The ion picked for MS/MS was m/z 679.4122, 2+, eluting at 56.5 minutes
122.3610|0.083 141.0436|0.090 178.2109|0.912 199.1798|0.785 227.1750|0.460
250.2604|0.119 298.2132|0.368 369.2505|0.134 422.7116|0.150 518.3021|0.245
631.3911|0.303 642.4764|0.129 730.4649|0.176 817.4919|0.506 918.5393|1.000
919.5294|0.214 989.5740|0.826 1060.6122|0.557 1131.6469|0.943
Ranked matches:
1. LIAAATSVLK[GG]TR 99%
Modifications: a diglycine remnant of ubiquitin on K10 | Formula: C59H108N18O18 | Calculated monoisotopic mass: 1356.8089 Da | Matched intensity: 79% | Backbone bonds with an ion: 8 of 11 | Protein match: Cyclin-C (CCNC, P24863) | Species: Homo sapiens | Precursor neutral mass: 1356.810 Da
Identified fragments:
m/z 518.3021: y3
m/z 631.3911: y4
m/z 730.4649: y5
m/z 817.4919: y6
m/z 918.5393: y7
m/z 989.5740: y8
m/z 1060.6122: y9
m/z 1131.6469: y10
m/z 227.1750: b2
m/z 298.2132: b3
m/z 369.2505: b4
m/z 199.1798: a2

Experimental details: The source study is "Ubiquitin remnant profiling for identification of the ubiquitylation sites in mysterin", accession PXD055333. Sample from Homo sapiens. Experimental condition: strain: HEK293T; material: cells; extract: K-ε-GG ubiquitin remnant peptide enrichment. Protease: trypsin. Which instrument and fragmentation? Orbitrap Fusion Lumos and HCD.